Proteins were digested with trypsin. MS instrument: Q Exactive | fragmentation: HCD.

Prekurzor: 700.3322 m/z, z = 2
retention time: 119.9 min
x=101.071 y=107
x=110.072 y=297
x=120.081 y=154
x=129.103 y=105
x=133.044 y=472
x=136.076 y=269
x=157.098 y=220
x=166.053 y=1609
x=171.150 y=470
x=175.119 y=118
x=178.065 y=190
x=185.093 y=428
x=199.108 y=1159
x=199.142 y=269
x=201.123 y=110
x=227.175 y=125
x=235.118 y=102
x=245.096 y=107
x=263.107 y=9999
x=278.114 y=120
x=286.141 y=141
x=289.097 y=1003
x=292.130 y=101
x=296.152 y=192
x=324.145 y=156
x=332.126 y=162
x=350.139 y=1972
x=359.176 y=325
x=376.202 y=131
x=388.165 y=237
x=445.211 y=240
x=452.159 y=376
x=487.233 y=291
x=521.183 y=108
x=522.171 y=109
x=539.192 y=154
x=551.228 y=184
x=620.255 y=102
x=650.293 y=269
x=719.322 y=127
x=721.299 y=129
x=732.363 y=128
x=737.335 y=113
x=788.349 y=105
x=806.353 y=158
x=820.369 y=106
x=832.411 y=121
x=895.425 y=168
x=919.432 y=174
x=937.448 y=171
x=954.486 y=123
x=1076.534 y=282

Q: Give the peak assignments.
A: 166.053 (y1 +M(+15.99)); 263.107 (y2 +P); 350.139 (y3 +S); 199.142 (b2 +VV); 359.176 (b3 +C(+57.02)); 487.233 (b4 +Q); 650.293 (b5 +Y); 737.335 (b6 +S); 937.448 (b8 +SL); 199.108 (y2-CH4SO); 245.096 (y2-H2O); 286.141 (y3-CH4SO); 332.126 (y3-H2O); 445.211 (y4-H2O); 732.363 (y7-H2O); 895.425 (y8-H2O); 719.322 (b6-H2O); 806.353 (b7-H2O); 919.432 (b8-H2O); 171.150 (a2); 157.098 (int SP-CO); 185.093 (int SP); 201.123 (int SL); 227.175 (int LL); 289.097 (int C(+57.02)Q); 292.130 (int QY); 388.165 (int VC(+57.02)Q); 452.159 (int C(+57.02)QY); 539.192 (int C(+57.02)QYS); 551.228 (int VC(+57.02)QY); 101.071 (immonium Q); 133.044 (immonium C(cam)); 136.076 (immonium Y)

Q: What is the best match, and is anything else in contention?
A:
* VVC(+57.02)QYSSLLSPM(+15.99) (near certain, 99%)